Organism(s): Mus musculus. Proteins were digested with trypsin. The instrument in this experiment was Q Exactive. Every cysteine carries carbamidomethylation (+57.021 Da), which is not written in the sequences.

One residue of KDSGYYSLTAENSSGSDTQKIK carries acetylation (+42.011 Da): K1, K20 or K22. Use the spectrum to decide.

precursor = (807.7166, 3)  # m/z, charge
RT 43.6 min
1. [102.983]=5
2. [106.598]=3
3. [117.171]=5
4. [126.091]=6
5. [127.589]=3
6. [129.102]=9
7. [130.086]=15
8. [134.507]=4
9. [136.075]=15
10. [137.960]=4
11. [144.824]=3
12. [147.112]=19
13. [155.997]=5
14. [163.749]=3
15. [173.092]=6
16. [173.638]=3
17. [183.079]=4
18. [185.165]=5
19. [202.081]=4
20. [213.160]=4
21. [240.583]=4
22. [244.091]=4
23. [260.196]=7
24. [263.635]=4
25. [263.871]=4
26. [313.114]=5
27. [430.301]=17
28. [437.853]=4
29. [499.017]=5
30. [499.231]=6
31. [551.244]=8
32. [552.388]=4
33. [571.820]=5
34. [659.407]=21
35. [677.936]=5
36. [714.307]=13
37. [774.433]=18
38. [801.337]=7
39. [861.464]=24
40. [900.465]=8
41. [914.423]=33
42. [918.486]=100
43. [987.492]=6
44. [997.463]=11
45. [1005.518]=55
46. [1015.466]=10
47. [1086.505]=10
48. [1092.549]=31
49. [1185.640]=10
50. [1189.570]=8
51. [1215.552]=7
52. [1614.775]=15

So it is K20: KDSGYYSLTAENSSGSDTQK[Acetyl]IK. Agreement with y1 at 147.112 and y2 at 260.196 is found for K20 but not for K22. Ion(s) b8 at 914.423, y8 at 918.486 and y9 at 1005.518: match for K20, no match for K1.

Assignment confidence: 99%
Annotation: 147.112 [y1]; 260.196 [y2]; 430.301 [y3]; 659.407 [y5]; 774.433 [y6]; 861.464 [y7]; 918.486 [y8]; 1005.518 [y9]; 1092.549 [y10]; 551.244 [b5]; 714.307 [b6]; 801.337 [b7]; 914.423 [b8]; 1015.466 [b9]; 1086.505 [b10]; 1215.552 [b11]; 129.102 [y1-H2O]; 130.086 [y1-NH3]; 1189.570 [y11-NH3]; 997.463 [b9-H2O]; 499.231 [b9-H2O²⁺]; 173.092 [internal TA]; 202.081 [internal NS]; 244.091 [internal EN]; 126.091 [imm. K(ac)-NH3]; 136.075 [imm. Y]